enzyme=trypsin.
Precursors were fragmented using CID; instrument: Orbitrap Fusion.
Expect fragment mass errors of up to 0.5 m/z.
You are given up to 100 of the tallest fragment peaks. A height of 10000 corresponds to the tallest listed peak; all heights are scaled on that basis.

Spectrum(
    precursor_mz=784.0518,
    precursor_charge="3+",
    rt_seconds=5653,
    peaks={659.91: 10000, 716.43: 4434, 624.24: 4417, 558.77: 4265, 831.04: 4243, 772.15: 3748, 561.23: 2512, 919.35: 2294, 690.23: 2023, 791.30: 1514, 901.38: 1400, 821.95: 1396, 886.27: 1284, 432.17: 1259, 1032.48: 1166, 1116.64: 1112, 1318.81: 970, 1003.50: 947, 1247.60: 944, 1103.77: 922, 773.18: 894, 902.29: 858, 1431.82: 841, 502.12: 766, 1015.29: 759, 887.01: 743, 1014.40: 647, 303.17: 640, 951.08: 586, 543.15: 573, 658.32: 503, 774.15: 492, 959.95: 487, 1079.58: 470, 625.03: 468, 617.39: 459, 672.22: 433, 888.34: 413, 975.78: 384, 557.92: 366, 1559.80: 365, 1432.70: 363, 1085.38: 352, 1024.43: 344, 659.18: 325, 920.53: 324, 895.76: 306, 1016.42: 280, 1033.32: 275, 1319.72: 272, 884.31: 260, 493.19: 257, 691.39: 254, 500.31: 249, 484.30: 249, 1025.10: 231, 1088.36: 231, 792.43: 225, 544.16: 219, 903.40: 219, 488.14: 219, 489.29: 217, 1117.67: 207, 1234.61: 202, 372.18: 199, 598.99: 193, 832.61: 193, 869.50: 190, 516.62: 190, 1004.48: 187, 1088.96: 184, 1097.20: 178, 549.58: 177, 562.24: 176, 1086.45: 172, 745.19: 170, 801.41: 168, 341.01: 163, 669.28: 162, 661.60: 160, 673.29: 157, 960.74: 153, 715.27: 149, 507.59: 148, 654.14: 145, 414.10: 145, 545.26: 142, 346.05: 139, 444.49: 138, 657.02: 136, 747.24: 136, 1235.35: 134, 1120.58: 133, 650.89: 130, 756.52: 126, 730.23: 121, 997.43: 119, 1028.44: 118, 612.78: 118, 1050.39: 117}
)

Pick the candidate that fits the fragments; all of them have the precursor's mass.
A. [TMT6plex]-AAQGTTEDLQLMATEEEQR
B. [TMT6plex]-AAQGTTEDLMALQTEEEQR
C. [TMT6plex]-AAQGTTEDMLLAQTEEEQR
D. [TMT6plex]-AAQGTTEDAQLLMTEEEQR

B fits best.

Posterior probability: 99%
Fragment ions:
  303.17 y2
  432.17 y3
  500.31 b3
  558.77 b9²⁺
  561.23 y4
  562.24 y4+i
  624.24 b10²⁺
  658.32 b5
  659.91 b11²⁺
  672.22 y5-H2O
  673.29 y5-H2O+i
  690.23 y5
  691.39 y5+i
  716.43 b12²⁺
  791.30 y6
  792.43 y6+i
  821.95 b14-H2O²⁺
  831.04 b14²⁺
  901.38 y7-H2O
  902.29 y7-H2O+i
  919.35 y7
  920.53 y7+i
  951.08 b16-H2O²⁺
  959.95 b16²⁺
  1003.50 b8
  1004.48 b8+i
  1014.40 y8-H2O
  1024.43 b17²⁺
  1032.48 y8
  1033.32 y8+i
  1079.58 b18-H2O²⁺
  1116.64 b9
  1117.67 b9+i
  1234.61 y10
  1247.60 b10
  1318.81 b11
  1319.72 b11+i
  1431.82 b12
  1432.70 b12+i
  1559.80 b13